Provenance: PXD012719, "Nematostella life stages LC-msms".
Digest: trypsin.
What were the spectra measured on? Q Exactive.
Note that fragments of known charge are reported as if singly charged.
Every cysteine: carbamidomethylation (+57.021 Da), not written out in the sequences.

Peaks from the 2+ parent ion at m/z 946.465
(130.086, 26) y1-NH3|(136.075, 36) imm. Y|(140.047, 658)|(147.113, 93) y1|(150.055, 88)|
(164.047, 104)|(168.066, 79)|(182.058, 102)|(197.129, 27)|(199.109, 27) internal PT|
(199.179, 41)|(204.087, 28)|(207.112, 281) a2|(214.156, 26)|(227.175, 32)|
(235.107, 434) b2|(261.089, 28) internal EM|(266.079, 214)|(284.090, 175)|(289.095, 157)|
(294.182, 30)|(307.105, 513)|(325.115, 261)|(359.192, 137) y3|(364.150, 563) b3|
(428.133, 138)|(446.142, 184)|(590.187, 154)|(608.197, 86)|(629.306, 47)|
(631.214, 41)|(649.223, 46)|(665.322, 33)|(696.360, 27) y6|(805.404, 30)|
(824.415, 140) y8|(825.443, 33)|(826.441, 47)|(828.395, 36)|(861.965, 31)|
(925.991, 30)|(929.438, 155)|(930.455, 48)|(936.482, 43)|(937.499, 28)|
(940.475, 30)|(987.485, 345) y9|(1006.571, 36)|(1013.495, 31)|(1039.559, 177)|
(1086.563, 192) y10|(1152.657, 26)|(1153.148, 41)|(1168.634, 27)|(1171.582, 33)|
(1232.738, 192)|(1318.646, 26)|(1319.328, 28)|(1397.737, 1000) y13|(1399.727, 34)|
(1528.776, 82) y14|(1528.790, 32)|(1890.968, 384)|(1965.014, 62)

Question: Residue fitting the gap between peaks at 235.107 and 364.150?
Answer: A gap of 129.043 fits glutamate (E), residue mass 129.043.

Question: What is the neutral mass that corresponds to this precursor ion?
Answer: Applying (m/z − 1.00728) × 2 yields 1890.915 Da.

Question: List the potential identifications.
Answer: {"SFEMPTLVYGASLHPDK": "99%"}